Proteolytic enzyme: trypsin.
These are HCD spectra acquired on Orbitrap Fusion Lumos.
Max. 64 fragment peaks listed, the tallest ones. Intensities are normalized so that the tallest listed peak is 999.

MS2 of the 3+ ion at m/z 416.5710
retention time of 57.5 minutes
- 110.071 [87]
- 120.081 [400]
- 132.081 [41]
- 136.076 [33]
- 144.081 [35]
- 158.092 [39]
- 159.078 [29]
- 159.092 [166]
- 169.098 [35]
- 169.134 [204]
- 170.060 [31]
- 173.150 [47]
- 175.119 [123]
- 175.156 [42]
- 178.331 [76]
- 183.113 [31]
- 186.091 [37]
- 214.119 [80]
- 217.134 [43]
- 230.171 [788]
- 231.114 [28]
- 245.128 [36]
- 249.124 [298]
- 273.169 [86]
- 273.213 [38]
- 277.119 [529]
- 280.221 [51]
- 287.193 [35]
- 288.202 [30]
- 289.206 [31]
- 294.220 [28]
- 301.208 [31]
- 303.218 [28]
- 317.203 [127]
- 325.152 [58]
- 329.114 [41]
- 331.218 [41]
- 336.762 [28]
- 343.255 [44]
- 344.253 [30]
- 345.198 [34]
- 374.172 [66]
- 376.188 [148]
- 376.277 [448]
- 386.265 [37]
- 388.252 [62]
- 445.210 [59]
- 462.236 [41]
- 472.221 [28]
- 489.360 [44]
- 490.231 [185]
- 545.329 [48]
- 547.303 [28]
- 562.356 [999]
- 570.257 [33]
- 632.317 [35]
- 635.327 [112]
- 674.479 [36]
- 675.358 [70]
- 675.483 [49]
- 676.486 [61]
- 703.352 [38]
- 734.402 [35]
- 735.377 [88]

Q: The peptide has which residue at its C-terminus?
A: It is lysine (K).

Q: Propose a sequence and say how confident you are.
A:
  FEVNPVWK[TMT6plex]: confident

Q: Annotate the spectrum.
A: imm F (120.081); imm W (159.092); int. VN (214.119); cleaved tag (230.171); a2 (249.124); y2-NH3^2+ (273.169); b2 (277.119); y3^2+ (331.218); b3 (376.188); y1 (376.277); a4 (462.236); b4-H2O (472.221); b4 (490.231); y2-NH3 (545.329); y2 (562.356); b5-NH3 (570.257)

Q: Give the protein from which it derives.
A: CTP synthase 1 (CTPS1, P17812), residues 482 to 489.

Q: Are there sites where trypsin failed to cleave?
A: No, none.

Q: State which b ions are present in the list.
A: b2, b3 and b4.